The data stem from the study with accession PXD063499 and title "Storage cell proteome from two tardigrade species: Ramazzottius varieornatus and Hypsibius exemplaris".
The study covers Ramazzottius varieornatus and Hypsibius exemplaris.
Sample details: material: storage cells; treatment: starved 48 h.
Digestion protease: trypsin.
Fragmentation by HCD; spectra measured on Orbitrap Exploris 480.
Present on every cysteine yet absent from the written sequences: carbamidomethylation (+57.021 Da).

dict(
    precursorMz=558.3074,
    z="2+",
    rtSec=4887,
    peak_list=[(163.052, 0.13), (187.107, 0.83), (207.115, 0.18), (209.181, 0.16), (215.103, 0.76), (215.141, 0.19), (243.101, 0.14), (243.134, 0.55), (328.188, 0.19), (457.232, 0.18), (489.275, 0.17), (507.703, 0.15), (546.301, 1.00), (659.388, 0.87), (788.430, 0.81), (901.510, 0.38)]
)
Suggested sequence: DVLEIGSGIGR, 0.99
Modified residues: none; Molecular formula: C47H82N14O17; Mass error: +1.8 ppm; Matched intensity: 89%; Backbone bonds with an ion: 5 of 10; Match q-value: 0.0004; Source protein: phosphoethanolamine N-methyltransferase (BV898_04647, A0A1W0X261); Organism: Hypsibius exemplaris; Measured neutral mass: 1114.600 Da; Stretches of unproven order: D1-V2, S7-R11
Interpreted peaks: 187.107 -> a2, 215.103 -> b2, 215.141 -> LE-CO internal, 243.134 -> LE internal, 328.188 -> b3, 457.232 -> b4, 489.275 -> y5, 546.301 -> y6, 659.388 -> y7, 788.430 -> y8, 901.510 -> y9